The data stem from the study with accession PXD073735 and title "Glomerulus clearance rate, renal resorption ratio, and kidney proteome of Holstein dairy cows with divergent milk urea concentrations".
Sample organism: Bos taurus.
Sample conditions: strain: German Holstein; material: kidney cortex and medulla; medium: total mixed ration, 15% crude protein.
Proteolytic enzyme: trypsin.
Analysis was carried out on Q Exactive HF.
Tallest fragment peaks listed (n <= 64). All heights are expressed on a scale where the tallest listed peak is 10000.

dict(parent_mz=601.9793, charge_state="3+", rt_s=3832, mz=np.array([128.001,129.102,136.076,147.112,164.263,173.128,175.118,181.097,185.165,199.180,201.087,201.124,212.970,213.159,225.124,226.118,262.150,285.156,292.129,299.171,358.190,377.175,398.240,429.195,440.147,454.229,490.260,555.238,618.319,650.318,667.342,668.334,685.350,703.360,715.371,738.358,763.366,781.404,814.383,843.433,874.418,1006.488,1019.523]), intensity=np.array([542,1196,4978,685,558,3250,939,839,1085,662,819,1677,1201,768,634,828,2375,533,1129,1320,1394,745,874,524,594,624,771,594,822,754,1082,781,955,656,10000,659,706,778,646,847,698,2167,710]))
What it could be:
1) SLAEGNLLYQPQLDSR (secure)
Modified residues: none
Error: -0.1 ppm
Explained intensity: 70%
Source protein: VPS37B subunit of ESCRT-I (VPS37B, A0A3Q1NLW9)
Organism: Bos taurus
Residues the ladder does not order: S1-L2, A3-L7
Identified fragments:
* 175.118 = y1 +R
* 262.150 = y2 +S
* 377.175 = y3 +D
* 490.260 = y4 +L
* 618.319 = y5 +Q
* 715.371 = y6 +P
* 358.190 = y6^2
* 843.433 = y7 +Q
* 1006.488 = y8 +Y
* 201.124 = b2 +SL
* 685.350 = b7
* 555.238 = b6-17
* 667.342 = b7-18
* 781.404 = b8-17
* 173.128 = a2
* 201.087 = internal AE
* 226.118 = internal QP
* 285.156 = internal GNL
* 292.129 = internal YQ
* 398.240 = internal GNLL
* 454.229 = internal PQLD
* 136.076 = Y immonium